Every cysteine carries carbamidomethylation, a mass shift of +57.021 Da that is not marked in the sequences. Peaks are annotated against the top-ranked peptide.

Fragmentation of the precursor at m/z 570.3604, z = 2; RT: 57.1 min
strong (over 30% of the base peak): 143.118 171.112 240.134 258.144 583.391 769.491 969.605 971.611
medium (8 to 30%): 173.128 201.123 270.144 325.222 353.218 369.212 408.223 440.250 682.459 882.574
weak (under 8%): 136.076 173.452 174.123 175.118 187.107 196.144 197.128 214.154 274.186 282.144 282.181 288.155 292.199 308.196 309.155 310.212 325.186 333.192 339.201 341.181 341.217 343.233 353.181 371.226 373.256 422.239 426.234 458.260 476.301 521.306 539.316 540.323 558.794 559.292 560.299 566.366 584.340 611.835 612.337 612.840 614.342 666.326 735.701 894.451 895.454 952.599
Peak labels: 583.39 y5 | 143.12 a2 | 769.49 y7 | 969.61 y9 | 171.11 b2 | 240.13 b3-H2O | 258.14 b3 | 173.13 internal SL-CO | 682.46 y6 | 201.12 internal SL | 882.57 y8 | 353.22 b4-H2O | 270.14 internal SLS-H2O | 440.25 b5-H2O | 288.16 internal SLS | 175.12 y1 | 292.20 y5^2 | 343.23 a4 | 371.23 b4 | 274.19 y2 | 187.11 internal VS | 566.37 y5-NH3 | 458.26 b5 | 310.21 internal VPL | 197.13 internal VP | 476.30 y9-H2O^2 | 539.32 b6-H2O | 373.26 y3
Proposed sequence: AVSLSVPLVVR (prob. 99%)
Mods: none | Precursor mass error: -1.0 ppm | Backbone bonds with an ion: 8 of 10 | Measured neutral mass: 1138.706 Da

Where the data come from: Peptides were produced with trypsin as the protease. Spectra from Orbitrap Fusion, fragmentation method HCD.